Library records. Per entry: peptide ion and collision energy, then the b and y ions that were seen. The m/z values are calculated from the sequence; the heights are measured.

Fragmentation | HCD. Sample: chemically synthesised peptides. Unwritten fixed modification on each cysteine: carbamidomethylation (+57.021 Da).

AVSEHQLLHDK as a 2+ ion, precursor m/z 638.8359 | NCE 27
```text
147.113 : 9.5 <y1>
171.113 : 19.0 <b2>
262.140 : 28.6 <y2>
399.199 : 28.6 <y3>
445.746 : 19.0 <y7++>
508.270 : 9.5 <b9++>
510.267 : 9.5 <y8++>
512.283 : 14.3 <y4>
524.246 : 14.3 <b5>
553.783 : 100.0 <y9++>
565.783 : 42.8 <b10++>
603.317 : 14.3 <y10++>
625.367 : 14.3 <y5>
652.305 : 14.3 <b6>
753.425 : 19.0 <y6>
765.389 : 14.3 <b7>
878.473 : 23.8 <b8>
890.484 : 19.0 <y7>
1015.532 : 14.3 <b9>
1019.527 : 4.8 <y8>
1106.559 : 33.3 <y9>
1130.559 : 9.5 <b10>
```

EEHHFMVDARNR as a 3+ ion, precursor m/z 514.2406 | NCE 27
```text
175.119 : 2.0 <y1>
258.654 : 100.0 <y4++>
365.701 : 1.0 <y6++>
396.151 : 6.0 <b3>
431.222 : 5.0 <y7++>
504.756 : 26.0 <y8++>
533.210 : 3.0 <b4>
573.285 : 37.0 <y9++>
641.815 : 9.0 <y10++>
680.279 : 1.0 <b5>
1025.415 : 9.0 <b8>
```

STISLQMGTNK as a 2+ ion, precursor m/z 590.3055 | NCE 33
```text
147.113 : 38.0 <y1>
189.087 : 30.0 <b2>
261.156 : 11.0 <y2>
302.171 : 6.0 <b3>
362.203 : 8.0 <y3>
389.203 : 9.0 <b4>
419.225 : 28.0 <y4>
550.265 : 41.0 <y5>
678.324 : 27.0 <y6>
791.408 : 30.0 <y7>
878.440 : 100.0 <y8>
919.455 : 9.0 <b9>
991.524 : 25.0 <y9>
```

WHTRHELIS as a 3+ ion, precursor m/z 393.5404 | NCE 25
```text
106.050 : 21.0 <y1>
219.134 : 3.0 <y2>
324.146 : 5.0 <b2>
359.680 : 3.0 <b5++>
424.202 : 49.0 <b6++>
480.744 : 100.0 <b7++>
496.767 : 2.0 <y8++>
537.286 : 12.0 <b8++>
847.396 : 4.0 <b6>
960.480 : 4.0 <b7>
```

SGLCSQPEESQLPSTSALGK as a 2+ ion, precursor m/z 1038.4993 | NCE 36
```text
147.113 : 4.0 <y1>
204.134 : 18.0 <y2>
258.145 : 22.0 <b3>
317.218 : 15.0 <y3>
388.255 : 11.0 <y4>
418.175 : 14.0 <b4>
475.287 : 12.0 <y5>
505.208 : 5.0 <b5>
576.335 : 9.0 <y6>
633.266 : 4.0 <b6>
663.367 : 6.0 <y7>
760.420 : 100.0 <y8>
873.504 : 17.0 <y9>
1001.563 : 1.0 <y10>
1088.595 : 8.0 <y11>
1217.637 : 4.0 <y12>
1346.680 : 2.0 <y13>
1443.733 : 20.0 <y14>
```

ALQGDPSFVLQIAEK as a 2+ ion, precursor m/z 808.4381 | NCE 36
```text
147.113 : 31.0 <y1>
185.128 : 72.0 <b2>
276.155 : 23.0 <y2>
313.187 : 30.0 <b3>
347.193 : 64.0 <y3>
370.208 : 8.0 <b4>
460.277 : 56.0 <y4>
485.235 : 8.0 <b5>
566.324 : 7.0 <y10++>
588.335 : 44.0 <y5>
701.419 : 74.0 <y6>
800.488 : 37.0 <y7>
816.389 : 3.0 <b8>
915.457 : 3.0 <b9>
947.556 : 30.0 <y8>
1028.541 : 4.0 <b10>
1034.588 : 22.0 <y9>
1131.641 : 100.0 <y10>
1246.668 : 7.0 <y11>
1303.689 : 20.0 <y12>
1431.748 : 2.0 <y13>
```

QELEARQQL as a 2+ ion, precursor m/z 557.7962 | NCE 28
```text
132.102 : 10.0 <y1>
258.108 : 35.0 <b2>
260.160 : 5.0 <y2>
308.182 : 2.0 <y5++>
371.193 : 15.0 <b3>
372.704 : 1.0 <y6++>
388.219 : 2.0 <y3>
428.220 : 7.0 <b7++>
429.246 : 8.0 <y7++>
492.249 : 24.0 <b8++>
500.235 : 3.0 <b4>
544.320 : 29.0 <y4>
615.357 : 83.0 <y5>
727.373 : 24.0 <b6>
744.400 : 80.0 <y6>
855.432 : 9.0 <b7>
857.484 : 100.0 <y7>
983.490 : 2.0 <b8>
986.527 : 13.0 <y8>
```

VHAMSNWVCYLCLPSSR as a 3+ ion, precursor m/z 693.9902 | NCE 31
```text
175.119 : 7.0 <y1>
220.110 : 1.0 <b4++>
223.622 : 6.0 <y4++>
237.135 : 10.0 <b2>
308.172 : 10.0 <b3>
349.183 : 6.0 <y3>
360.179 : 2.0 <y6++>
413.687 : 9.0 <b7++>
439.212 : 7.0 <b4>
446.236 : 83.0 <y4>
463.221 : 7.0 <b8++>
526.244 : 2.0 <b5>
543.236 : 6.0 <b9++>
559.320 : 33.0 <y5>
578.268 : 2.0 <y9++>
624.768 : 2.0 <b10++>
640.287 : 31.0 <b6>
719.350 : 100.0 <y6>
826.366 : 61.0 <b7>
832.435 : 54.0 <y7>
925.435 : 29.0 <b8>
995.498 : 43.0 <y8>
1085.466 : 15.0 <b9>
1155.529 : 75.0 <y9>
1248.529 : 11.0 <b10>
1254.597 : 5.0 <y10>
1361.613 : 3.0 <b11>
```

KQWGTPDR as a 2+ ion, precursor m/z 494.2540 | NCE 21
```text
175.119 : 26.0 <y1>
257.161 : 15.0 <b2>
387.199 : 19.0 <y3>
430.206 : 35.0 <y7++>
443.240 : 11.0 <b3>
488.246 : 6.0 <y4>
500.262 : 2.0 <b4>
545.268 : 31.0 <y5>
601.309 : 6.0 <b5>
731.347 : 100.0 <y6>
813.389 : 20.0 <b7>
859.406 : 79.0 <y7>
```